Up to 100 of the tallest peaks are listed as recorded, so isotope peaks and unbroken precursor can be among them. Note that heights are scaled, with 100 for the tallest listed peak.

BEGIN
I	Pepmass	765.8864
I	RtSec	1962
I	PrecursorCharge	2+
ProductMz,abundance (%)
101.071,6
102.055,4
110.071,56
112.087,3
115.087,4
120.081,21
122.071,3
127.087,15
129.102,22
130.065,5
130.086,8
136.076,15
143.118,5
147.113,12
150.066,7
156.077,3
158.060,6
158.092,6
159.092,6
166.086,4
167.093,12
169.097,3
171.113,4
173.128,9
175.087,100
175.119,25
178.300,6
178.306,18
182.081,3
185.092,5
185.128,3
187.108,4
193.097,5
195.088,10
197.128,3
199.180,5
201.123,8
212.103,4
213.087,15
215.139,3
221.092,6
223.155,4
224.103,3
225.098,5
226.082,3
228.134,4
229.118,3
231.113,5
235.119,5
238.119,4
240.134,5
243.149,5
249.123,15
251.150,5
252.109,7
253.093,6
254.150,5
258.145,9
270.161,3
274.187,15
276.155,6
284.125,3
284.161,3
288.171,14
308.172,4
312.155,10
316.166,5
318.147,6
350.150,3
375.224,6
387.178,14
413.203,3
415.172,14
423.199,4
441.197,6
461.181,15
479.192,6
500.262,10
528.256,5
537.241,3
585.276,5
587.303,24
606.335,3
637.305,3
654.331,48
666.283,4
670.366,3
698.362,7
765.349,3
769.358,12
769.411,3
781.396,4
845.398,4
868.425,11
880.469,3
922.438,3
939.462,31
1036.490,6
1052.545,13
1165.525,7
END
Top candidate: GYGHIGIM[Oxidation]VPDVEK
ID confidence: 0.99
Modifications: oxidation on M8
Molecular formula: C68H107N17O21S
Monoisotopic mass: 1529.7548 Da
Precursor error: +2.2 ppm
Explained intensity: 30%
Backbone bonds with an ion: 10 of 13
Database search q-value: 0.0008
Protein match: Lactoylglutathione lyase (O3P69_017550, A0AAW0TXH7)
Residues: 121-134
Taxon: Scylla paramamosain
Identified fragments: 110.07 is imm(H), 587.30 is y5, 129.10 is y1-H2O, 136.08 is imm(Y), 387.18 is a4, 415.17 is b4, 147.11 is y1, 500.26 is a5, 312.16 is VPD internal, 258.15 is y2-H2O, 130.09 is y1-NH3, 698.36 is b7, 375.22 is y3, 221.09 is b2, 441.20 is PDVE internal, 276.16 is y2, 318.15 is GIM[Oxidation] internal, 528.26 is b5, 585.28 is b6, 193.10 is a2, 845.40 is b8, 308.17 is GHI internal, 423.20 is b8²⁺, 102.06 is imm(E), 781.40 is b8-CH4SO, 670.37 is a7, 769.41 is y7-CH4SO, 880.47 is b9-CH4SO

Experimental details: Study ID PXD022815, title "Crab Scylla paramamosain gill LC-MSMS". The sample was taken from Scylla paramamosain. Enzymatic digestion was performed using trypsin. Instrument and fragmentation method: Orbitrap Fusion Lumos, HCD.